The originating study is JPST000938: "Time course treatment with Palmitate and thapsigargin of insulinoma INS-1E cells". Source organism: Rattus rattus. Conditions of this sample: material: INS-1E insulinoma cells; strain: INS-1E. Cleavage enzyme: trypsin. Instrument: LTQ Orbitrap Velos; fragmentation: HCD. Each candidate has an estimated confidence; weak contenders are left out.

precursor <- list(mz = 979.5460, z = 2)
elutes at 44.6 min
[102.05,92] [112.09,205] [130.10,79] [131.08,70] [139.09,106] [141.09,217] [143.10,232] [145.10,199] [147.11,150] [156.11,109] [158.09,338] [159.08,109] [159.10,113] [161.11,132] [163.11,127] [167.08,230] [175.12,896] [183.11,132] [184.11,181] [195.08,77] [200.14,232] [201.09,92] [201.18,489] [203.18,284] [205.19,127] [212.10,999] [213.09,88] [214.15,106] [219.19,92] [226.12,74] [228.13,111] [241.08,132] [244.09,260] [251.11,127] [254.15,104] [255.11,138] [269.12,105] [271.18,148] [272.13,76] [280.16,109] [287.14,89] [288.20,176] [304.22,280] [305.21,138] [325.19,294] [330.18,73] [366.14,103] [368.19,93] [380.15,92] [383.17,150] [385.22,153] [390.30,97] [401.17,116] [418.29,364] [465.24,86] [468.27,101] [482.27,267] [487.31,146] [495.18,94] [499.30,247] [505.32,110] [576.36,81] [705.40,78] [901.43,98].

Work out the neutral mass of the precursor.
That works out to 1957.077 Da: (m/z − 1.00728) × 2.

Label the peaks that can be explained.
102.05 is imm. E; 112.09 is imm. R-NH3; 158.09 is y1-NH3; 175.12 is y1; 271.18 is y2-NH3; 288.20 is y2; 305.21 is cleaved tag; 325.19 is LPN internal; 383.17 is ERD-H2O internal; 385.22 is y3-NH3; 390.30 is a1; 401.17 is ERD internal; 418.29 is b1; 482.27 is y4-NH3; 487.31 is b2-H2O; 499.30 is y4; 505.32 is b2; 705.40 is b4

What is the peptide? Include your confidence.
(itraq8)-LSAEERDQLLPNLR
Est. probability: 0.99
Close rivals: none in contention